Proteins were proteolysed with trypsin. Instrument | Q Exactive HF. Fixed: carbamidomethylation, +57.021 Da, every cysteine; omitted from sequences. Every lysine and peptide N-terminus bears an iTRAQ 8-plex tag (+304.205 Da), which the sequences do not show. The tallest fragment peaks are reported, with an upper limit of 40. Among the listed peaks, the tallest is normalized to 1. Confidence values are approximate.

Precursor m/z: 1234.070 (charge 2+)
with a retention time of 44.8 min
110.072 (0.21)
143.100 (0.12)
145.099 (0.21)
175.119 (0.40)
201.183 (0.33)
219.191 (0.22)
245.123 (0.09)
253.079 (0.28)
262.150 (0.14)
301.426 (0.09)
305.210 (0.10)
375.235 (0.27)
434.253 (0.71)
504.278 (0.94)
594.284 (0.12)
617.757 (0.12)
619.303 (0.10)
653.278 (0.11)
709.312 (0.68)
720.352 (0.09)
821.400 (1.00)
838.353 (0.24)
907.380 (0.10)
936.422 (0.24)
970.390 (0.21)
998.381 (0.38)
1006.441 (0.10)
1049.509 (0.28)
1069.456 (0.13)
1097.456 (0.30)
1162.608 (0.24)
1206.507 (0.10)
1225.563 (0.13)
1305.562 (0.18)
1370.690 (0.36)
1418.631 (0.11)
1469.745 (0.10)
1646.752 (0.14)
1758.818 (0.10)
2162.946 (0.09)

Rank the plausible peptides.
{"ECDECVHALLDTTDELSR": "99%"}

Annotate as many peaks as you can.
175.119 y1 +R
262.150 y2 +S
375.235 y3 +L
504.278 y4 +E
619.303 y5 +D
720.352 y6 +T
821.400 y7 +T
936.422 y8 +D
1049.509 y9 +L
1162.608 y10 +L
1370.690 y12 +HA
1469.745 y13 +V
1758.818 y15 +EC
434.253 b1 +E
594.284 b2 +C
709.312 b3 +D
838.353 b4 +E
998.381 b5 +C
1097.456 b6 +V
1305.562 b8 +HA
1418.631 b9 +L
1646.752 b11 +LD
245.123 y2-17
970.390 a5
1069.456 a6
1225.563 precursor-17^2+
110.072 immonium H
305.210 whole tag

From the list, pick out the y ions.
y1, y2, y3, y4, y5, y6, y7, y8, y9, y10, y12, y13 and y15.

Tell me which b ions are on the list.
b1, b2, b3, b4, b5, b6, b8, b9 and b11.